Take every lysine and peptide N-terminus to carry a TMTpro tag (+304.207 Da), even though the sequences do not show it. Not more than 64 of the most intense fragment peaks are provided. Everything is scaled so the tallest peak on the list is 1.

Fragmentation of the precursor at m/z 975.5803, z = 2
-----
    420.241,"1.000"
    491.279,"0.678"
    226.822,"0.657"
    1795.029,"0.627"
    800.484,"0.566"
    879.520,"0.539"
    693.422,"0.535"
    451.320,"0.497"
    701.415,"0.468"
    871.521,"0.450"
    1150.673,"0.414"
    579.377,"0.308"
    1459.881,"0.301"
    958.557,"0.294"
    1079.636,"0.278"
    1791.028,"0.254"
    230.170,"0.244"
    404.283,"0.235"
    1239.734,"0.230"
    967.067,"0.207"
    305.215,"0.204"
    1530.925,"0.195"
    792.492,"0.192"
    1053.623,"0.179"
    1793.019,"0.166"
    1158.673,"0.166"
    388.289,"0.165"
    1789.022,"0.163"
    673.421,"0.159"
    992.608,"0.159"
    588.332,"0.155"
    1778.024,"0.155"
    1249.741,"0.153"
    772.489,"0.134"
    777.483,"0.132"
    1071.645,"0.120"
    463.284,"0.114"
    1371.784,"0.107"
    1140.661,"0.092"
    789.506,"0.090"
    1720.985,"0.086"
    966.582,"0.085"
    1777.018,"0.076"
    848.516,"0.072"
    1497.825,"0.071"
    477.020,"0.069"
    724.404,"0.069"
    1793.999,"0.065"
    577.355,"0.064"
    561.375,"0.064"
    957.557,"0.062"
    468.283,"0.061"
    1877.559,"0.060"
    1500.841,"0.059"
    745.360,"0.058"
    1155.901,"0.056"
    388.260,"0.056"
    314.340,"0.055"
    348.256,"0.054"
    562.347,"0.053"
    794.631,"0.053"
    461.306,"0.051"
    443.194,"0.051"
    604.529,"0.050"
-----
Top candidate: DAPLVASLSVNQK
Conf.: 99%
Modified residues: only the fixed ones
Intensity explained: 68%
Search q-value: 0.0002
Residues the ladder does not order: none
What each peak is:
305.22	cleaved tag
420.24	b1
451.32	y1
463.28	a2
468.28	PLVAS internal
491.28	b2
562.35	y2-NH3
579.38	y2
588.33	b3
673.42	a4
693.42	y3
701.42	b4
772.49	a5
792.49	y4
800.48	b5
871.52	b6
879.52	y5
958.56	b7
966.58	precursor-H2O^2+
967.07	precursor-NH3^2+
992.61	y6
1053.62	b8-H2O
1071.65	b8
1079.64	y7
1140.66	b9-H2O
1150.67	y8
1158.67	b9
1239.73	b10-H2O
1249.74	y9
1371.78	b11
1459.88	y11
1530.93	y12

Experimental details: The proteins were cleaved with trypsin. Which instrument? Orbitrap Fusion Lumos.